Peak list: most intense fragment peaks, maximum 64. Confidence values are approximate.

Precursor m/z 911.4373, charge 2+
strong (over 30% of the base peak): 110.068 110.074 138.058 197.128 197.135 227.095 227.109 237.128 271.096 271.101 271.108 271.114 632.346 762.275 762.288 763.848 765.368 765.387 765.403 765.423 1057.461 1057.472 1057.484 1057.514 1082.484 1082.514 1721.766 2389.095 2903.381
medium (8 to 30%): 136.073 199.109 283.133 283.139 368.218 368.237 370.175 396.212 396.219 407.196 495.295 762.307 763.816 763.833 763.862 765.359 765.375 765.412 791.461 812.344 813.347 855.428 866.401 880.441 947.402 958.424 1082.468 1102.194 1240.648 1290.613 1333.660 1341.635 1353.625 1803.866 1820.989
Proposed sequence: VPVPEFADSDPANIVHD (0.90)
Mods: none
Elemental formula: C81H120N20O28
Bonds covered: 7 of 16
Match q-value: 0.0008
Protein: Integral membrane protein 2B (ITM2B, Q9Y287)
Protein positions: 132-148
Neutral mass: 1820.860 Da
Peak annotations:
- imm. H, 110.074
- b2, 197.128
- y2, 271.101
- int(PAN), 283.139
- y3, 370.175
- int(PANIV), 495.295
- y14++, 763.848
- y7, 765.387
- b8, 855.428
- b10, 1057.484
- y10, 1082.468

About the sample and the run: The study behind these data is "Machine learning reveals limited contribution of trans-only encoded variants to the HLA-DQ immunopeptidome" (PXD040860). The sample analysed here came from Homo sapiens. Sample conditions: run type: fraction series; strain: IHW09052; material: HLA-homozygous B lymphoblastoid cells; medium: RPMI with 15% fetal bovine serum and sodium pyruvate; extract: HLA-DQ-bound peptides (SPVL3 antibody affinity eluate); fraction: RP-HPLC fraction 22. These peptides were analyzed without prior protease digestion. The peptides were measured on TripleTOF 5600.